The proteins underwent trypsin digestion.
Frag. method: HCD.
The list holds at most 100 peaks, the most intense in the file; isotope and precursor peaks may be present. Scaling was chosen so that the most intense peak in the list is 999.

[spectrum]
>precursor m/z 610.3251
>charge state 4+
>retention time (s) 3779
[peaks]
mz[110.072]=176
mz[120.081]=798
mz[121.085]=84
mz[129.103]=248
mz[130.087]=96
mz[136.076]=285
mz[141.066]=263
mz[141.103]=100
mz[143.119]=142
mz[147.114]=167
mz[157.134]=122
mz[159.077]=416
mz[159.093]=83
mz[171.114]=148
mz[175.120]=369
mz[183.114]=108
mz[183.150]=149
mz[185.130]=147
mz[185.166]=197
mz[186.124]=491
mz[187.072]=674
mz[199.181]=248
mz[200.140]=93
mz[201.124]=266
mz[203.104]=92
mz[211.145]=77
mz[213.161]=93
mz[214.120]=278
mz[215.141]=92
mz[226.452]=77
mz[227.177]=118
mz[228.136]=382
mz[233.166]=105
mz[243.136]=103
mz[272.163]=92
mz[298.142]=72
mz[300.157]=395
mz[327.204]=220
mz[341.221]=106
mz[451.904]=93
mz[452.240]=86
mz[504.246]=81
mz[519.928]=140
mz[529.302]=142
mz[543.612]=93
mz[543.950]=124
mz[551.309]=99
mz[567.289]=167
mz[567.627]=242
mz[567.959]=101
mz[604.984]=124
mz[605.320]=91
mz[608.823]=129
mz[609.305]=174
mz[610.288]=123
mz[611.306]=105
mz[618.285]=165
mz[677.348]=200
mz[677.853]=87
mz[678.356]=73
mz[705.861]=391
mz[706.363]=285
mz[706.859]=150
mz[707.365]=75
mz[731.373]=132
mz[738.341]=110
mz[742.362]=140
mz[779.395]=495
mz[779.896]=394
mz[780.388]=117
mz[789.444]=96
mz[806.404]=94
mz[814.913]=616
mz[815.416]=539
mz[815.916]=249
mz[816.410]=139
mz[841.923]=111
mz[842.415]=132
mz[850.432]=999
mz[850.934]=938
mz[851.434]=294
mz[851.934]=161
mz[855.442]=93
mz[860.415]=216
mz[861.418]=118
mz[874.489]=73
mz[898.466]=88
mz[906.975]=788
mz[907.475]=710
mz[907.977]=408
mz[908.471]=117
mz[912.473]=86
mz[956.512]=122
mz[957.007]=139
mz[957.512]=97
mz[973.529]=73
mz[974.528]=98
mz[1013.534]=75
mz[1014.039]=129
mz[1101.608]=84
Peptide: GELLNVLAAFGHDETINEAIRR
Match probability: 99%
Modifications: none
Chemical formula: C106H172N32O34
Calculated monoisotopic mass: 2437.2714 Da
Matched intensity: 76%
Stretches of unproven order: G1-E2, H12-D13, E14-R21
Ion assignments: 850.432 y15^2+ | 850.934 y15^2+ 13C | 120.081 Imm-F | 906.975 y16^2+ | 907.475 y16^2+ 13C | 187.072 b2 | 814.913 y14^2+ | 815.416 y14^2+ 13C | 779.395 y13^2+ | 186.124 int. NV-CO | 159.077 a2 | 907.977 y16^2+ 13C2 | 300.157 b3 | 779.896 y13^2+ 13C | 705.861 y12^2+ | 228.136 int. LN | 175.120 y1 | 851.434 y15^2+ 13C2 | 706.363 y12^2+ 13C | 214.120 int. NV | 815.916 y14^2+ 13C2 | 199.181 int. LL-CO | 567.627 y15^3+ 13C | 327.204 int. LNV | 677.348 y11^2+ | 185.166 int. VL-CO | 110.072 Imm-H | 567.289 y15^3+ | 851.934 y15^2+ 13C3 | 706.859 y12^2+ 13C2 | 185.130 int. LA | 519.928 y13^3+ | 957.007 y17^2+ 13C | 1014.039 y18^2+ 13C | 543.950 y14^3+ 13C | 604.984 y16^3+ | 956.512 y17^2+ | 157.134 int. LA-CO | 227.177 int. LL | 908.471 y16^2+ 13C3 | 841.923 y15-NH3^2+ | 341.221 int. LLN | 243.136 int. EL | 567.959 y15^3+ 13C2 | 551.309 y9^2+ | 957.512 y17^2+ 13C2 | 806.404 y14-NH3^2+ | 200.140 int. LN-CO | 213.161 int. VL | 451.904 y11^3+ | 543.612 y14^3+ | 272.163 a3 | 215.141 int. TI | 605.320 y16^3+ 13C | 898.466 y16-NH3^2+ | 677.853 y11^2+ 13C | 452.240 y11^3+ 13C | 121.085 Imm-F 13C | 1101.608 y9 | 1013.534 y18^2+ | 707.365 y12^2+ 13C3 | 678.356 y11^2+ 13C2